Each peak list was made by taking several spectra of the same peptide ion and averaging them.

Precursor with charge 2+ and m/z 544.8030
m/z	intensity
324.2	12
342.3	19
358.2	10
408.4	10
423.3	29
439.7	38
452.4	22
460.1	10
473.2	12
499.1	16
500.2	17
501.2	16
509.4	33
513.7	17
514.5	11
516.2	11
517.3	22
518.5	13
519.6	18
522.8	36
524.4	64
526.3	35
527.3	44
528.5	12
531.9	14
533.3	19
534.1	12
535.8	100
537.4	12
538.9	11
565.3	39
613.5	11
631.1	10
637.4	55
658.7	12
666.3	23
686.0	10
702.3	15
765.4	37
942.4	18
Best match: Q(pyro)VIQLTFEK - 99%
Modified residues: cyclisation to pyroglutamate on Q1
Intensity explained: 47%
Bond coverage: 6 of 8
Residues whose order the peaks leave open: Q1-V2, F7-E8
Peak annotations:
324.2	b3
423.3	y3
439.7	y7++
452.4	b4
524.4	y4
535.8	prec-H2O++
565.3	b5
637.4	y5
666.3	b6
765.4	y6
942.4	b8

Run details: Source species: Schizosaccharomyces pombe. These are CID spectra. MS2 resolution: low (0.5 m/z tolerance).